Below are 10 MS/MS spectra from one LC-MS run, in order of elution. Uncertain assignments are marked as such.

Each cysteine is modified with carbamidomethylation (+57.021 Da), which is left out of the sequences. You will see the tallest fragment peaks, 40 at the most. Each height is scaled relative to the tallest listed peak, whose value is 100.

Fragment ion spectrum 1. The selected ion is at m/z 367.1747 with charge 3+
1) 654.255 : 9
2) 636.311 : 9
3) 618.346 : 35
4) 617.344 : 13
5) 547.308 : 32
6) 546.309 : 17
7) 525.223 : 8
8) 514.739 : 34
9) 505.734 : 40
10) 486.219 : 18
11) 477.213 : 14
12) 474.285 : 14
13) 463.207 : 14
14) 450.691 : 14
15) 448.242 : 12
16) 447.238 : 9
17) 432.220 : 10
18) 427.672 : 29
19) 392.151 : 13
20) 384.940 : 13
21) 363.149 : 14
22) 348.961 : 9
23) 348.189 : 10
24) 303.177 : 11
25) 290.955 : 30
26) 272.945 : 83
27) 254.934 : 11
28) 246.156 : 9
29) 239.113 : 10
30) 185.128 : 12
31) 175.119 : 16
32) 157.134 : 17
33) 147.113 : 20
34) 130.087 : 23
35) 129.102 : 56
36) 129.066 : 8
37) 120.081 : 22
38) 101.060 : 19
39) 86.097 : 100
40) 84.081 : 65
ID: AGFKPGEEVK with a calcium ion in place of two protons (+37.947 Da) (unlocalised) (90%)
Neutral mass: 1098.502 Da
Labelled peaks:
imm(K-NH3)	84.081
y1-H2O	129.102
y9-H2O^2+	505.734
y9^2+	514.739
b8^2+	427.672
y1-NH3	130.087
imm(F)	120.081
y1	147.113
b7^2+	363.149
b9^2+	477.213
b2	129.066

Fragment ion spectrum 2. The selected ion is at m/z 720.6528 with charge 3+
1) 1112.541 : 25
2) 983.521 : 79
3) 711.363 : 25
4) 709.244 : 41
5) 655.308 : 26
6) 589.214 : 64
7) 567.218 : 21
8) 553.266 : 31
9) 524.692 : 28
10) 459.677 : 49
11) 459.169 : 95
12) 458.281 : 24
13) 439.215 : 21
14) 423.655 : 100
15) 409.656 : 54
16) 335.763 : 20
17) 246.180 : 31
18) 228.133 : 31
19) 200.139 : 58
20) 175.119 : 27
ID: M[+15.9949]FGQS[-18.0106]CHAMEPNNGVNAGIK (30%) or MFGQS[-18.0106]CHAM[+15.9949]EPNNGVNAGIK (5%)
Neutral mass: 2158.937 Da
Labelled peaks under the best match:
b7^2+	423.655
b8^2+	459.169
y10	983.521
b10^2+	589.214
b6	709.244
b9^2+	524.692

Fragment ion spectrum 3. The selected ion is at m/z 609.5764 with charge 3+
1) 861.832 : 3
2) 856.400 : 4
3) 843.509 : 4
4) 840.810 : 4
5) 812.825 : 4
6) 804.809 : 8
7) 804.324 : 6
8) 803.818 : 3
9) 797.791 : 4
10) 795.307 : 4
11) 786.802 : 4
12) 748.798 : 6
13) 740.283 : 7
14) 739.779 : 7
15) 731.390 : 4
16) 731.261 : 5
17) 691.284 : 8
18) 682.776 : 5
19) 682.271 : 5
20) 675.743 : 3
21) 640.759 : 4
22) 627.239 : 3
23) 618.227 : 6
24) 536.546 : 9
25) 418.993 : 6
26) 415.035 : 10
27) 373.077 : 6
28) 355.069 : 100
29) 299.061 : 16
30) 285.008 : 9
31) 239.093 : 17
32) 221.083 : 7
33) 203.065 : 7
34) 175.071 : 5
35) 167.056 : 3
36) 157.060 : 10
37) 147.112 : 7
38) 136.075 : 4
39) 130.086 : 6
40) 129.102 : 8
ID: SDQDTGNSFYQGLNDK with a calcium ion in place of two protons (+37.947 Da) (unlocalised) (40%)
Neutral mass: 1825.707 Da
Labelled peaks:
y1-H2O	129.102
y12^2+	691.284
y1	147.112
y13-NH3^2+	740.283
b2	203.065
y1-NH3	130.086
y14-H2O^2+ isotope	804.324
y13^2+	748.798
a2	175.071
y12-NH3^2+	682.776
y12-H2O^2+	682.271
imm(Y)	136.075
y14^2+	812.825
y11^2+	640.759
y14-H2O^2+	803.818
y15-NH3^2+	861.832

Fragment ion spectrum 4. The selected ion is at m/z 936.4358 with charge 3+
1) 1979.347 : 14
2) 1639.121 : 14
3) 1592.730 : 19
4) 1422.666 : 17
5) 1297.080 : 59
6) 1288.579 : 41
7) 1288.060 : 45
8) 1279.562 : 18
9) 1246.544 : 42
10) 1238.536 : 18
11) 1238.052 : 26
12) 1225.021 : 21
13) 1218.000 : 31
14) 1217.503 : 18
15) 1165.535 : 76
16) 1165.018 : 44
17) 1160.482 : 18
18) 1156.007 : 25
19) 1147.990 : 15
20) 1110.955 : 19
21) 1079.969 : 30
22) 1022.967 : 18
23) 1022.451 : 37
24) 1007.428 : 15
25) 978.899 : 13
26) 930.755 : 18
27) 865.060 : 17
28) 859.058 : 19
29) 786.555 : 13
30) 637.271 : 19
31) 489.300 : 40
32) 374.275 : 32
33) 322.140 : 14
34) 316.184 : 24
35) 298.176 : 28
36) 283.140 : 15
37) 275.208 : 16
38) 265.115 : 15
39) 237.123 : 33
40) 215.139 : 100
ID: TITYGLDQDAVGISSSDQNLSDDVKK, carrying a calcium ion in place of two protons (+37.947 Da) at an undetermined site (40%)
Neutral mass: 2806.286 Da
Labelled peaks:
b2	215.139
y24^2+	1297.080
y24-H2O^2+	1288.060
y22^2+	1165.018
y23^2+	1246.544
y24-NH3^2+	1288.579
y4	489.300
y19^2+	1022.451
int. TY-CO	237.123
y3	374.275
y20^2+	1079.969
b3-H2O	298.176
y23-NH3^2+	1238.052
y22-H2O^2+	1156.007
b3	316.184
precursor-NH3^3+	930.755
y13	1422.666
y2	275.208
int. TY	265.115
int. TYG	322.140

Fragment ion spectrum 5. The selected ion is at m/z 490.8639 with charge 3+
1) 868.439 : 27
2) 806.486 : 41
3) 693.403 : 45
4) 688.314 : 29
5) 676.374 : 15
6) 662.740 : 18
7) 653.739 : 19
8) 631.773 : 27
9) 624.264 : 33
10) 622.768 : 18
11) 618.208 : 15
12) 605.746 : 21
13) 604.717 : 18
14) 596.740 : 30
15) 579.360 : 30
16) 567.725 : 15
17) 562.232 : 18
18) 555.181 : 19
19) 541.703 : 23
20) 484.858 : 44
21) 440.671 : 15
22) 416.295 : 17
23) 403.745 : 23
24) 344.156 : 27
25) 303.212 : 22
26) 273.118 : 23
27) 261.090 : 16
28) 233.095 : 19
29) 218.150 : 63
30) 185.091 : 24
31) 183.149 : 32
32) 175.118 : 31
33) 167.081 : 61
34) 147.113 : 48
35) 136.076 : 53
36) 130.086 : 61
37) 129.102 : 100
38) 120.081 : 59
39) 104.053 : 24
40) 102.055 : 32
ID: EMSDFFEETVAK with a calcium ion in place of two protons (+37.947 Da) (unlocalised) (40%)
Neutral mass: 1469.570 Da
Labelled peaks:
y1-H2O	129.102
y2	218.150
y1-NH3	130.086
imm(F)	120.081
y1	147.113
precursor-H2O^3+	484.858
a1	102.055
y10-H2O^2+	596.740
imm(M)	104.053
y10^2+	605.746
a2	233.095
y9^2+	562.232
b2	261.090

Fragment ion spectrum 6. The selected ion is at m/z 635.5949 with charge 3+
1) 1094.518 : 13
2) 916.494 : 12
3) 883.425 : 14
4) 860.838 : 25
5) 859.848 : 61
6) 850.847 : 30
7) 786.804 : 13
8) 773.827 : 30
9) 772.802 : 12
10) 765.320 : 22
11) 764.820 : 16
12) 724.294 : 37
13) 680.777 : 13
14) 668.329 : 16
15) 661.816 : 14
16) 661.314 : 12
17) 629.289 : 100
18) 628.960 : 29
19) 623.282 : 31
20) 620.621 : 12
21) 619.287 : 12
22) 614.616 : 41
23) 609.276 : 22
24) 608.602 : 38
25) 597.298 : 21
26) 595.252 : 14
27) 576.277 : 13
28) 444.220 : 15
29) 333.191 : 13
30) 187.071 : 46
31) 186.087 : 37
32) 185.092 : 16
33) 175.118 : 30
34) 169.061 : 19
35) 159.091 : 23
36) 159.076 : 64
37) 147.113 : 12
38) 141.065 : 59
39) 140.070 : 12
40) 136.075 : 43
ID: GEGDVSGDFEGQLDQWK and a potassium ion in place of a proton (+37.956 Da), position not fixed by the fragments (40%)
Neutral mass: 1903.763 Da
Labelled peaks:
a2	159.076
y15^2+	859.848
b2	187.071
y12^2+	724.294
y13^2+	773.827
y15-H2O^2+	850.847
imm(W)	159.091
y13-NH3^2+	765.320
b2-H2O	169.061
y13-H2O^2+	764.820
y3-NH3	444.220
y4	576.277
y2	333.191
y11^2+	680.777
y1	147.113

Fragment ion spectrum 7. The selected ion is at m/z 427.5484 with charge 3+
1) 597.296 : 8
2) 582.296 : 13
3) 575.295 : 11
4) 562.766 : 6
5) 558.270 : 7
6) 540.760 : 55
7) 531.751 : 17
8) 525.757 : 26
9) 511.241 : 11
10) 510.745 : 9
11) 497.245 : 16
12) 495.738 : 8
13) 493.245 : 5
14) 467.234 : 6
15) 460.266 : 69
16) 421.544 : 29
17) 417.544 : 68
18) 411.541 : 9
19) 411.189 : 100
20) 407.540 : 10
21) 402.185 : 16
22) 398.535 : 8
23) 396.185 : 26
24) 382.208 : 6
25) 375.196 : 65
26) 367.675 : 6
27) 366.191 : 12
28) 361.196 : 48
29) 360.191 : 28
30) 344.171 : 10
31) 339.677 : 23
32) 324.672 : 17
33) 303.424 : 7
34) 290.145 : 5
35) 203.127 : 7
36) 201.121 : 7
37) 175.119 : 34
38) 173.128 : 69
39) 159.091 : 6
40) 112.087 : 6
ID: SLSPALVDVWR with a calcium ion in place of two protons (+37.947 Da); the site is not settled (90%)
Neutral mass: 1279.623 Da
Labelled peaks:
y3	460.266
a2	173.128
y9^2+	540.760
y2	361.196
y1	175.119
precursor-H2O^3+	421.544
y9-H2O^2+	531.751
y8^2+	497.245
y2-NH3	344.171
y10^3+	398.535
y10^2+	597.296
b2	201.121
imm(W)	159.091
imm(R-NH3)	112.087

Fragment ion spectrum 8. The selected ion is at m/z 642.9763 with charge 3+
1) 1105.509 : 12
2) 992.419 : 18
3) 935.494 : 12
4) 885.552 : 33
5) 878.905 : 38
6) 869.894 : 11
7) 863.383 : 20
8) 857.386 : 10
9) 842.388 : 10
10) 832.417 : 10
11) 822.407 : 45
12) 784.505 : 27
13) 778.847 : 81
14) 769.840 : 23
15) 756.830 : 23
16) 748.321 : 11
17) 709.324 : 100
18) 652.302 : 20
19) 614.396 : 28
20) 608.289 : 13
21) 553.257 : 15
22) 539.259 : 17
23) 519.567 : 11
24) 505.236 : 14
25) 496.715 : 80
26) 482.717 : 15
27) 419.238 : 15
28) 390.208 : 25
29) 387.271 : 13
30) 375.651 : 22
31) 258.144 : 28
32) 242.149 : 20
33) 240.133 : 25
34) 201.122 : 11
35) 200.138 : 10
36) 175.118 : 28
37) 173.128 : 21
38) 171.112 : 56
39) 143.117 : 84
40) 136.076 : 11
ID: GLSIPEDLEIIGFDNTR + a calcium ion in place of two protons (+37.947 Da) (site open) (90%)
Neutral mass: 1925.907 Da
Labelled peaks:
y6	709.324
a2	143.117
y13^2+	778.847
b2	171.112
y7	822.407
y15^2+	878.905
b3	258.144
y1	175.118
b3-H2O	240.133
y3	390.208
y13-H2O^2+	769.840
int. LS-CO	173.128
b8	863.383
y5	652.302
b9	992.419
y4	505.236
b10	1105.509
y8	935.494
y15-H2O^2+	869.894
int. LS	201.122

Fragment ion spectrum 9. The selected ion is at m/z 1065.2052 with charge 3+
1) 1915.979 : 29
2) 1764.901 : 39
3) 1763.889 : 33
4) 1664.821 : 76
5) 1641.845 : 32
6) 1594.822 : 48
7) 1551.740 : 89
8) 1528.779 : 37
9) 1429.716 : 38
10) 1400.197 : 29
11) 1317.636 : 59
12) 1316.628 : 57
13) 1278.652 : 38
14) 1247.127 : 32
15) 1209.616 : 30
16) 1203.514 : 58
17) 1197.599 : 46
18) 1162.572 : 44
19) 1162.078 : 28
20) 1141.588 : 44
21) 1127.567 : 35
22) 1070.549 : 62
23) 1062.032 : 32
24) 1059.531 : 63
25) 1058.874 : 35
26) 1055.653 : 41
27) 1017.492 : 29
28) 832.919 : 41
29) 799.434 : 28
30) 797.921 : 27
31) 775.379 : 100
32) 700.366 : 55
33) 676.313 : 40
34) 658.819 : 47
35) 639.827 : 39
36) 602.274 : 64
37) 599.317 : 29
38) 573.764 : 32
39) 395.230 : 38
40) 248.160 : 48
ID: M[+15.9949]IAQYAVGGQ[-17.0265]EGLLVLGTDHAAEAVTGFFTK (15%) or M[+15.9949]IAQ[-17.0265]YAVGGQEGLLVLGTDHAAEAVTGFFTK (15%)
Neutral mass: 3192.594 Da
Labelled peaks under the best match:
b7-H2O	775.379
y15	1551.740
y16	1664.821
precursor-NH3^3+	1059.531
y10	1070.549
y6	700.366
y2	248.160
y11	1141.588
b23^2+	1162.572
y16^2+	832.919
b6-H2O	676.313
y17 isotope	1764.901
y12^2+	639.827
y3	395.230
y12	1278.652
y17	1763.889
b28^2+	1400.197
y5	599.317
y7	799.434

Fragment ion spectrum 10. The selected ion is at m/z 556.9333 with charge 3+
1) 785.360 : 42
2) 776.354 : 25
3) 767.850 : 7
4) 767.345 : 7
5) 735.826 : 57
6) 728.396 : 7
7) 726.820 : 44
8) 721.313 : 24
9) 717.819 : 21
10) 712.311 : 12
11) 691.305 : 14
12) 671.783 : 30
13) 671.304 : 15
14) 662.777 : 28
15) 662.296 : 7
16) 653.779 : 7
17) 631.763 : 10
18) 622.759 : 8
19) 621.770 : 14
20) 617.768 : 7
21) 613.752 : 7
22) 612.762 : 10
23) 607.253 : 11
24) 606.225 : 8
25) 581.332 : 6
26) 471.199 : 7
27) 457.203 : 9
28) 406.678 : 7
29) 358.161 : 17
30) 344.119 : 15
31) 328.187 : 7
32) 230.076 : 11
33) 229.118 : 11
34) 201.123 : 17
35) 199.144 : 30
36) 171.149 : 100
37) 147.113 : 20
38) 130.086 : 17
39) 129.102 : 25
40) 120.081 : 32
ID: VVEVFAEEFSSFLK with a calcium ion in place of two protons (+37.947 Da) (unlocalised) (90%)
Neutral mass: 1667.778 Da
Labelled peaks:
a2	171.149
y12^2+	735.826
y12-H2O^2+	726.820
y13^2+	785.360
imm(F)	120.081
b2	199.144
y13-H2O^2+	776.354
y1-H2O	129.102
y1	147.113
y1-NH3	130.086
int. VE-CO	201.123
y11^2+	671.304
y10^2+	621.770
int. VE	229.118
y10-H2O^2+	612.762
y11-H2O^2+	662.296
y6	728.396
b3	328.187
y5	581.332

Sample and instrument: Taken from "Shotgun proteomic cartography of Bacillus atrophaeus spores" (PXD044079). Biological source: Bacillus atrophaeus ATCC 9372. The sample: strain: ATCC 9372; material: spores; extract: SDS-PAGE single band, trypsin digest. The peptides result from digestion with trypsin. The peptides were measured on Q Exactive HF.